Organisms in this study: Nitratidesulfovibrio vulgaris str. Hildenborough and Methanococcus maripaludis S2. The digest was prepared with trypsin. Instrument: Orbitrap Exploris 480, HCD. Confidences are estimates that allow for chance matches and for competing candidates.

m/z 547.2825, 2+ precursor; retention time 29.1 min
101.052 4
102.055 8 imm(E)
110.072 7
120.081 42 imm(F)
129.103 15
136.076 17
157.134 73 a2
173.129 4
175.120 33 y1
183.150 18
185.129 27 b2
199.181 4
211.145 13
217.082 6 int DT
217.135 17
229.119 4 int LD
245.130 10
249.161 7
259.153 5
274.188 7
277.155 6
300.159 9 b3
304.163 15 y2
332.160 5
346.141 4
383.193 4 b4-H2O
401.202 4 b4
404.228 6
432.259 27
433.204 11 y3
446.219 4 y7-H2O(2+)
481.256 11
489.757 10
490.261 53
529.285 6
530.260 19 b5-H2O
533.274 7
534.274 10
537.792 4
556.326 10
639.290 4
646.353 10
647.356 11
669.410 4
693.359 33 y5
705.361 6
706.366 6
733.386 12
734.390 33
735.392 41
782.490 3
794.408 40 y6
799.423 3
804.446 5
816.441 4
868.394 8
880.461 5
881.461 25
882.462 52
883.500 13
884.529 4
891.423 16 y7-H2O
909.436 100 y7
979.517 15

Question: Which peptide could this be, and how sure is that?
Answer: {"ALDTFLEER": 0.99}
Probable second peptide in the scan: LPFSLEAASR (2+, m/z 545.80): 211.145 = b2, 404.228 = y4, 533.274 = y5, 646.353 = y6, 733.386 = y7, 880.461 = y8